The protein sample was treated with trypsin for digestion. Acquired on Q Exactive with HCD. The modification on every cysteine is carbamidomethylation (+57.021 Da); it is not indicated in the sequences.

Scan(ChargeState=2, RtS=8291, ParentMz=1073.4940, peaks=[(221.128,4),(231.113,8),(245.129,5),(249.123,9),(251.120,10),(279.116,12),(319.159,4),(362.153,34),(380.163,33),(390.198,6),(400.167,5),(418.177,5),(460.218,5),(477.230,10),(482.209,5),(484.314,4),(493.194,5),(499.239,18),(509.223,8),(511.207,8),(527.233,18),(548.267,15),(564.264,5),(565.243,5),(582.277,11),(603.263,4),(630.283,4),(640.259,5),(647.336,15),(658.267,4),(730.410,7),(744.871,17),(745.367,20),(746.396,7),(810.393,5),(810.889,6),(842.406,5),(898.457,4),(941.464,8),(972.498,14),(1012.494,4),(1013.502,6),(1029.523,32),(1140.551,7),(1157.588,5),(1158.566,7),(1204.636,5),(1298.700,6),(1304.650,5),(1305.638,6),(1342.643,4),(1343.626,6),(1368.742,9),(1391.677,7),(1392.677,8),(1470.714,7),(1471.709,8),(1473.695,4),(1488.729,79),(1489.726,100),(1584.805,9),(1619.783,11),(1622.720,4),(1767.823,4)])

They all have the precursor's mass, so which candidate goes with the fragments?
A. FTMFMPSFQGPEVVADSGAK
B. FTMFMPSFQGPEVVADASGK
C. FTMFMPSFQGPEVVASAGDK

Choose C, FTMFMPSFQGPEVVASAGDK.

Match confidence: good
Peak labels:
319.159: y3 +GDK
390.198: y4 +A
477.230: y5 +S
548.267: y6 +A
647.336: y7 +V
746.396: y8 +V
972.498: y10 +PE
1029.523: y11 +G
1157.588: y12 +Q
1304.650: y13 +F
1391.677: y14 +S
1488.729: y15 +P
744.871: y15^2
1619.783: y16 +M
810.393: y16^2
249.123: b2 +FT
380.163: b3 +M
527.233: b4 +F
658.267: b5 +M
1012.494: y11-17
1140.551: y12-17
1470.714: y15-18
1471.709: y15-17
231.113: b2-18
362.153: b3-18
509.223: b4-18
640.259: b5-18
221.128: a2
499.239: a4
251.120: int. MF-28
279.116: int. MF
460.218: int. PSFQ
511.207: int. TMFM
745.367: y15^2 M+1
810.889: y16^2 M+1
1392.677: y14 M+1
1489.726: y15 M+1